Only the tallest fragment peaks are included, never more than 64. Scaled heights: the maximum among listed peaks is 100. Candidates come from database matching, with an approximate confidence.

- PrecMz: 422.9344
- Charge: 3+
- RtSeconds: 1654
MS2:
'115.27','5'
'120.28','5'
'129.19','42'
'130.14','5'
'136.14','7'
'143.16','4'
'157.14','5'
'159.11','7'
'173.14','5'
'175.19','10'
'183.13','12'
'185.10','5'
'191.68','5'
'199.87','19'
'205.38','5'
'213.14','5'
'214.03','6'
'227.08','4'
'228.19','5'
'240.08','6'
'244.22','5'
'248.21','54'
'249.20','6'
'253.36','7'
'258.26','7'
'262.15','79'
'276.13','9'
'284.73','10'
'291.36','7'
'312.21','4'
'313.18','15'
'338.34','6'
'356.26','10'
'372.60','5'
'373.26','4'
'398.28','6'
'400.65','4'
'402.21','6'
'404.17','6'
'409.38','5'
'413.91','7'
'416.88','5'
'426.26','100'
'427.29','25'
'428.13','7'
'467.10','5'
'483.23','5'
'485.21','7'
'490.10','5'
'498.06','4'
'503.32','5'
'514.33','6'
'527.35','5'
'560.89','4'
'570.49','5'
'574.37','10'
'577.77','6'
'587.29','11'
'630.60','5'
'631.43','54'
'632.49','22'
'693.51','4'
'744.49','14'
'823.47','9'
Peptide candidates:
1. GRVLPIGGLKEK - 99%
PTMs: none; Molecular formula: C57H103N17O15; Mass error: -0.5 ppm
Identified fragments: 129.19 = y1-H2O, 262.15 = b5++, 276.13 = y2, 313.18 = b3, 426.26 = b4, 427.29 = b4 M+1, 527.35 = y10++, 560.89 = b11++, 574.37 = y5, 631.43 = y6, 632.49 = y6 M+1, 693.51 = b7, 744.49 = y7, 823.47 = y8-H2O

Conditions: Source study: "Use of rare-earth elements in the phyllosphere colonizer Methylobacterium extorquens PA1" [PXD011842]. This sample is of Methylorubrum extorquens PA1 origin. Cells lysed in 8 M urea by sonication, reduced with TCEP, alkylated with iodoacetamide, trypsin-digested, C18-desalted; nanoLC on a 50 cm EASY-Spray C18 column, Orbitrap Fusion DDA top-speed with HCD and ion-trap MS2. Experimental condition: strain: PA1; material: bacterial cells. Digested with trypsin. The spectra come from Orbitrap Fusion, and fragmentation was by HCD. Low-resolution MS/MS; allow 0.5 m/z on fragment masses.